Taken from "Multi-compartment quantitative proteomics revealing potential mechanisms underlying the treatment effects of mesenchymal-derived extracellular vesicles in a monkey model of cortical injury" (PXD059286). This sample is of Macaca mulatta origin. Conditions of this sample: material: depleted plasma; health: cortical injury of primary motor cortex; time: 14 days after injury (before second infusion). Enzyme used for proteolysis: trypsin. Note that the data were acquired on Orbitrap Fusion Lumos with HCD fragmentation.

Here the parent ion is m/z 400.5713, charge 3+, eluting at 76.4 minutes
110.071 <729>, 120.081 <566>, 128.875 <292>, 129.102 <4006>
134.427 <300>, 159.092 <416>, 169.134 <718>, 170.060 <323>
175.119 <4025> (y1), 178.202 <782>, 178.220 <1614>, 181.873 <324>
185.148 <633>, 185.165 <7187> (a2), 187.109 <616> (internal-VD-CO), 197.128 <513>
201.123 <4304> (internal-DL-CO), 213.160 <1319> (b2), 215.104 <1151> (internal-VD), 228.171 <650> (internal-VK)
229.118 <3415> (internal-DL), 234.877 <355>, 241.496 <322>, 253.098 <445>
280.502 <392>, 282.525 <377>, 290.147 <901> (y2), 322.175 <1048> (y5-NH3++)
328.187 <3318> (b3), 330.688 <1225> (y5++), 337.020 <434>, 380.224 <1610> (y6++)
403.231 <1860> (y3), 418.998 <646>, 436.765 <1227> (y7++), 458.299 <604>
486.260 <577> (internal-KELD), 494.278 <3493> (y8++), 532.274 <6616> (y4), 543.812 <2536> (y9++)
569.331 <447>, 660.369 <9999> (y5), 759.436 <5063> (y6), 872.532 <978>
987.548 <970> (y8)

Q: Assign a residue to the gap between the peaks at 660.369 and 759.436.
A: They sit 99.067 apart, and that matches valine (V) (residue mass 99.068).

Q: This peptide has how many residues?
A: The peptide has 10 residues.

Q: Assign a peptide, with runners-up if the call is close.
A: IVDLVKELDR (prob. 0.99)

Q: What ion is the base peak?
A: m/z 660.369 is y5: the last 5 residues (KELDR), charge 1+.